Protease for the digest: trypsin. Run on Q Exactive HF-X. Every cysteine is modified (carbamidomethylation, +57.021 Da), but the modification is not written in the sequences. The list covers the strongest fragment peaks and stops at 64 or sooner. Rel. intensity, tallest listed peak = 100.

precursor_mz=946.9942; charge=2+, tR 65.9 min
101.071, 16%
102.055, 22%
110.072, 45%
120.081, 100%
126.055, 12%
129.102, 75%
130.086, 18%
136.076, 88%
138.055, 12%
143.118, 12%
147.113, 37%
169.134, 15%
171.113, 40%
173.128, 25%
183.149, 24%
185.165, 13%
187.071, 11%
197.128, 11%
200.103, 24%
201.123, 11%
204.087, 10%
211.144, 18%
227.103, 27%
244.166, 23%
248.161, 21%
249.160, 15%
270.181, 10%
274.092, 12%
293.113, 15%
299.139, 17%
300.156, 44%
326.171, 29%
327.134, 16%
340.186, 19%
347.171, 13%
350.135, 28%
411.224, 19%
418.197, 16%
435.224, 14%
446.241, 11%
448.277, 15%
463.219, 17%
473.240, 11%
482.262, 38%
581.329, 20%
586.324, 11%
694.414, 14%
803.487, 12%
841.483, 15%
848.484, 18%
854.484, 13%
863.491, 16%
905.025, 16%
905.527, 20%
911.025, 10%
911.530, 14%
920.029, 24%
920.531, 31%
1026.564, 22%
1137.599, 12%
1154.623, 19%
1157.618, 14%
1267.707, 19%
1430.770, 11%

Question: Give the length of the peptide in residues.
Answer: Length: 16 residues.

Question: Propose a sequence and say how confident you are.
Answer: LGEYYLQNAFLVAYTK
Probability: 99%
Also possible: none

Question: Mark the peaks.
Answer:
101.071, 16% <imm(Q)>
102.055, 22% <imm(E)>
110.072, 45% <unassigned>
120.081, 100% <imm(F)>
126.055, 12% <unassigned>
129.102, 75% <y1-H2O>
130.086, 18% <y1-NH3>
136.076, 88% <imm(Y)>
138.055, 12% <unassigned>
143.118, 12% <a2>
147.113, 37% <y1>
169.134, 15% <unassigned>
171.113, 40% <b2>
173.128, 25% <unassigned>
183.149, 24% <unassigned>
185.165, 13% <unassigned>
187.071, 11% <int(GE)>
197.128, 11% <unassigned>
200.103, 24% <unassigned>
201.123, 11% <unassigned>
204.087, 10% <unassigned>
211.144, 18% <unassigned>
227.103, 27% <unassigned>
244.166, 23% <unassigned>
248.161, 21% <y2>
249.160, 15% <unassigned>
270.181, 10% <unassigned>
274.092, 12% <unassigned>
293.113, 15% <int(EY)>
299.139, 17% <int(YY-CO)>
300.156, 44% <b3>
326.171, 29% <unassigned>
327.134, 16% <int(YY)>
340.186, 19% <unassigned>
347.171, 13% <unassigned>
350.135, 28% <int(GEY)>
411.224, 19% <y3>
418.197, 16% <unassigned>
435.224, 14% <a4>
446.241, 11% <int(NAFL)>
448.277, 15% <unassigned>
463.219, 17% <b4>
473.240, 11% <unassigned>
482.262, 38% <y4>
581.329, 20% <y5>
586.324, 11% <unassigned>
694.414, 14% <y6>
803.487, 12% <unassigned>
841.483, 15% <y7>
848.484, 18% <unassigned>
854.484, 13% <unassigned>
863.491, 16% <unassigned>
905.025, 16% <unassigned>
905.527, 20% <unassigned>
911.025, 10% <unassigned>
911.530, 14% <unassigned>
920.029, 24% <unassigned>
920.531, 31% <unassigned>
1026.564, 22% <y9>
1137.599, 12% <y10-NH3>
1154.623, 19% <y10>
1157.618, 14% <unassigned>
1267.707, 19% <y11>
1430.770, 11% <y12>

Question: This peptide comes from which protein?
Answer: Alpha-fetoprotein (AFP, P02771, Homo sapiens), residues 422 to 437.

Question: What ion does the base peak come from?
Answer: m/z: 120.081 | Ion: imm(F) | Description: the immonium ion of phenylalanine